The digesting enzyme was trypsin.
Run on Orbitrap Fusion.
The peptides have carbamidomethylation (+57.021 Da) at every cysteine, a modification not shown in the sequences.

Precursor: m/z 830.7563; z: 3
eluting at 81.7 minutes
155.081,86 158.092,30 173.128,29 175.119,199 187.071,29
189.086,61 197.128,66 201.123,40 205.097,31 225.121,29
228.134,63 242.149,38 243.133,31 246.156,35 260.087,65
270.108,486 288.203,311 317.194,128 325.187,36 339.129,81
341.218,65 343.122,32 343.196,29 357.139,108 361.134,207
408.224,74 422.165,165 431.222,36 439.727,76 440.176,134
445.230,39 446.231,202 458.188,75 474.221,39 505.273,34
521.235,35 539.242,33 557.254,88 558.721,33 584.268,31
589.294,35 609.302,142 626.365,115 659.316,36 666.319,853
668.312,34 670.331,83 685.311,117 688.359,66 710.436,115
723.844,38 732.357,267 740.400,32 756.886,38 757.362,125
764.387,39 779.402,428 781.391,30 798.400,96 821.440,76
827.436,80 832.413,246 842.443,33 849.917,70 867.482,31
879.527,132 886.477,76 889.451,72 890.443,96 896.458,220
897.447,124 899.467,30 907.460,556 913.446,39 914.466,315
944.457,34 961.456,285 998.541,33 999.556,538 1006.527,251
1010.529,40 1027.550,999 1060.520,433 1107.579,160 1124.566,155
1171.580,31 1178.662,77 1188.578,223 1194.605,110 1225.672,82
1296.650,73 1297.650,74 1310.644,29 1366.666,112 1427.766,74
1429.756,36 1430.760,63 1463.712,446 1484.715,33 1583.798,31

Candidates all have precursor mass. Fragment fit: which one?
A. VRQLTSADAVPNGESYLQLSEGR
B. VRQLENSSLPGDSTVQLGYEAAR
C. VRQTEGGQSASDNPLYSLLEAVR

B. The counts of b and y ions that match are 1 for A, 23 for B and 1 for C.

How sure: 0.99
Peak identities:
| m/z | ion |
|---|---|
| 155.081 | int(PG) |
| 158.092 | y1-NH3 |
| 173.128 | int(SL-CO) |
| 175.119 | y1 |
| 189.086 | int(ST) |
| 201.123 | int(SL) |
| 225.121 | int(LE-H2O) |
| 228.134 | int(VQ) |
| 242.149 | int(QL) |
| 243.133 | int(LE) |
| 246.156 | y2 |
| 260.087 | int(GDS) |
| 270.108 | int(PGD) |
| 317.194 | y3 |
| 341.218 | int(VQL) |
| 357.139 | int(PGDS) |
| 361.134 | int(GDST) |
| 445.230 | y8-H2O^2 |
| 446.231 | y4 |
| 458.188 | int(PGDST) |
| 505.273 | b9-H2O^2 |
| 557.254 | int(PGDSTV) |
| 589.294 | y11-NH3^2 |
| 609.302 | y5 |
| 626.365 | b5 |
| 666.319 | y6 |
| 723.844 | y14-NH3^2 |
| 732.357 | y14^2 |
| 740.400 | b6 |
| 779.402 | y7 |
| 827.436 | b7 |
| 832.413 | y16^2 |
| 886.477 | a8 |
| 889.451 | y8-H2O |
| 890.443 | y8-NH3 |
| 896.458 | b8-H2O |
| 897.447 | b8-NH3 |
| 907.460 | y8 |
| 914.466 | b8 |
| 999.556 | a9 |
| 1006.527 | y9 |
| 1010.529 | b9-NH3 |
| 1027.550 | b9 |
| 1107.579 | y10 |
| 1194.605 | y11 |
| 1296.650 | b12 |
| 1297.650 | b12 iso1 |
| 1366.666 | y13 |
| 1463.712 | y14 |
| 1484.715 | b14 |
| 1583.798 | b15 |